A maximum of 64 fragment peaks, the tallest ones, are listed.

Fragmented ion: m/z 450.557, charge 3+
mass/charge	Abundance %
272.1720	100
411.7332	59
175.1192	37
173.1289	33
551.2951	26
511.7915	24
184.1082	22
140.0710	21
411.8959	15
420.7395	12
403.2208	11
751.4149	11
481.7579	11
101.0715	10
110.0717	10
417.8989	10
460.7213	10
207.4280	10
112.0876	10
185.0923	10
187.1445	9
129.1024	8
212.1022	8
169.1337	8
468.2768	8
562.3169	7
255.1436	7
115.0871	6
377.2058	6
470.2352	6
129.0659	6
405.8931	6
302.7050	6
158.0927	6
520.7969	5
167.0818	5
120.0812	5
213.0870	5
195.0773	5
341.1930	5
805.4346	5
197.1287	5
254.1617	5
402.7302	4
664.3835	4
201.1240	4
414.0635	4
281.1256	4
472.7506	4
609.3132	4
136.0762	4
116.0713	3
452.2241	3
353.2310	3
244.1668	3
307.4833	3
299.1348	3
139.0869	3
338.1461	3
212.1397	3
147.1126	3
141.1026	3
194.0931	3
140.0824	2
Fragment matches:
y1 175.1192
y2 272.1720
y7++ 460.7213
y1-NH3 158.0927
y2-H2O 254.1617
y2-NH3 255.1436
y3-H3PO4 341.1930
y4-H3PO4 470.2352
y7-H3PO4++ 411.7332
y7-NH3++ 452.2241
y8-H3PO4++ 468.2768
y9-H3PO4++ 511.7915
y10-H3PO4++ 562.3169
b2-H2O 212.1022
b2-NH3 213.0870
b3-H2O 299.1348
b6-NH3 609.3132
a1 101.0715
precursor-H3PO4+++ 417.8989
int. PV-CO 169.1337
int. SL-CO 173.1289
int. PV 197.1287
int. SL 201.1240
int. PVR 353.2310
imm R-NH3 112.0876
Hits:
1. QTSLPVRES(ph)PR: 0.99
Modified residues: phosphorylation on S9 | Molecular formula: C53H93N18O21P | Bonds covered: 3 of 10

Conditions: The sample was sourced from Neurospora crassa. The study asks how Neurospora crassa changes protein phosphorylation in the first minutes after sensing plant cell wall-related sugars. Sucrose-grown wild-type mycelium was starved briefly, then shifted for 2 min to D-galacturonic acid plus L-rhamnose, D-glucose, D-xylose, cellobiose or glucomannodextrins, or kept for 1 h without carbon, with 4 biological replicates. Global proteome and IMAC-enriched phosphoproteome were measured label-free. Sample conditions: strain: FGSC 2489; genotype: wild type; medium: Vogel's salts, pre-grown on 2% sucrose; treatment: cellobiose; dose: 0.5%; time: 2 minute; extract: IMAC phosphopeptide enrichment. Source instrument: Q Exactive.